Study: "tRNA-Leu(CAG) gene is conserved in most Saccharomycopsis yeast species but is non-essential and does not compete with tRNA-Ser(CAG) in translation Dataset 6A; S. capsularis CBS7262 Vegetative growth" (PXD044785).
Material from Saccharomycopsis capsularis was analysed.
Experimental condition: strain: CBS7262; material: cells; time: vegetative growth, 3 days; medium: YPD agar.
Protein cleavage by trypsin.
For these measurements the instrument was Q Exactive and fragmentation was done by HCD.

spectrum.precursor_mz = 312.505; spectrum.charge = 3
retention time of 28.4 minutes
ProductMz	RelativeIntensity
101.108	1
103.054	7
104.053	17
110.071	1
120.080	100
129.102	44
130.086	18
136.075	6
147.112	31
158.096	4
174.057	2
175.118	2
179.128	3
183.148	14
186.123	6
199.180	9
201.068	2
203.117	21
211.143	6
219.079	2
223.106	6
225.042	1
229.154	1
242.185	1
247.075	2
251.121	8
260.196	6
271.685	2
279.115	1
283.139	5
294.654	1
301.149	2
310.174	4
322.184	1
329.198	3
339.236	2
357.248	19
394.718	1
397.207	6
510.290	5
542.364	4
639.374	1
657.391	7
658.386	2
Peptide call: FMN(deam)GKPIK 99%
Chemical formula: C43H70N10O11S
Explained intensity: 77%
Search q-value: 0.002
Protein: Plasma membrane ATPase (DASC09_048750, A0AAV5QTI6)
Precursor neutral mass: 934.493 Da
What each peak is: 101.108 [imm(K)]; 104.053 [imm(M)]; 120.080 [imm(F)]; 129.102 [y(1)-H2O]; 130.086 [y(1)-NH3]; 147.112 [y(1)]; 179.128 [y(3)^2]; 183.148 [internal-PI-CO]; 186.123 [internal-GK]; 211.143 [internal-PI]; 219.079 [internal-MN(deam)-CO]; 242.185 [y(2)-H2O]; 247.075 [internal-MN(deam)]; 251.121 [a(2)]; 260.196 [y(2)]; 271.685 [y(5)^2]; 279.115 [b(2)]; 301.149 [internal-N(deam)GK]; 329.198 [y(6)^2]; 339.236 [y(3)-H2O]; 357.248 [y(3)]; 394.718 [y(7)^2]; 542.364 [y(5)]; 657.391 [y(6)]